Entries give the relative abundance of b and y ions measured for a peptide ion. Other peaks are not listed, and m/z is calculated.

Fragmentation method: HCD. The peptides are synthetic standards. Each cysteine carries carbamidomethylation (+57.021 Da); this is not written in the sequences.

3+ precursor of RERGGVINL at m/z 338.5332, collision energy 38
132.102 21 y1
221.630 11 b3^2
250.140 9 b4^2
278.651 100 b5^2
286.151 7 b2
328.185 35 b6^2
384.727 3 b7^2
441.749 15 b8^2
442.252 7 b3
499.274 3 b4
556.295 16 b5
655.363 15 b6

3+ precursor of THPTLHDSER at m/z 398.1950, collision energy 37
175.119 67 y1
239.114 86 b2
304.162 7 y2
322.143 92 y5^2
336.167 3 b3
378.685 12 y6^2
391.194 100 y3
429.209 6 y7^2
437.214 3 b4
477.736 7 y8^2
506.221 96 y4
643.279 84 y5
756.363 38 y6
857.411 33 y7

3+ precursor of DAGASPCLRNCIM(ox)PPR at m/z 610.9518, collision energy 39
175.119 83 y1
187.071 91 b2
244.093 100 b3
272.172 22 y2
315.130 19 b4
369.224 48 y3
666.820 19 y10^2
715.347 49 y11^2
758.863 32 y12^2
794.381 33 y13^2
822.892 31 y14^2

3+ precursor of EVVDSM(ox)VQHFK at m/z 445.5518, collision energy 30
147.113 26 y1
229.118 9 b2
294.181 33 y2
329.687 1 y5^2
403.205 14 y6^2
431.240 33 y3
446.721 58 y7^2
504.234 100 y8^2
553.769 34 y9^2
559.299 28 y4
603.303 7 y10^2
658.367 40 y5
805.403 11 y6
892.435 17 y7
1007.461 15 y8